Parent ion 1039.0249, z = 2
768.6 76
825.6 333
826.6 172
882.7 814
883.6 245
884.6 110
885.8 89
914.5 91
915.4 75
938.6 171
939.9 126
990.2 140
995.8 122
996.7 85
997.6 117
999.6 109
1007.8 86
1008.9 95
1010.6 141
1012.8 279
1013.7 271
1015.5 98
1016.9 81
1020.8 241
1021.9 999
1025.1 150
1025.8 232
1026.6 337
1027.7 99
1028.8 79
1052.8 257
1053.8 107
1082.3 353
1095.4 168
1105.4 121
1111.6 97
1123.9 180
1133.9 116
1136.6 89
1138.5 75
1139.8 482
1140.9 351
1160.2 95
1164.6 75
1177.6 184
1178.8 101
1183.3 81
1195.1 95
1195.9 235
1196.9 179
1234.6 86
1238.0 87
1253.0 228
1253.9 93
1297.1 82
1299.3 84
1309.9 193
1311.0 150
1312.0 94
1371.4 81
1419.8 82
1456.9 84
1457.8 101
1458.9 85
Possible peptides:
* DSFLSAFGISGLGPNYYLR 0.90
Mods: none | Calculated mass: 2076.0316 Da | Mass error: +1.7 ppm | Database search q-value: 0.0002 | Order not shown by the fragments: D1-A6, G8-I9, G13-R19
Ion assignments: 882.7 y7 | 995.8 y8 | 1052.8 y9 | 1139.8 y10 | 1309.9 y12 | 1456.9 y13 | 768.6 b7 | 938.6 b9 | 1025.8 b10 | 1195.9 b12 | 1007.8 b10-H2O | 825.6 y6 or b8 | 1253.0 y11 or b13 | 883.6 y7 13C | 996.7 y8 13C | 1053.8 y9 13C | 1140.9 y10 13C | 1196.9 b12 13C | 1311.0 y12 13C

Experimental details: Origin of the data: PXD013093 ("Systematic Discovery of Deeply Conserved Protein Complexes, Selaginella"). The sample was prepared from Selaginella moellendorffii. The peptides result from digestion with trypsin. The measurements were made on Orbitrap Fusion Lumos. Fragment tolerance: 0.5 m/z.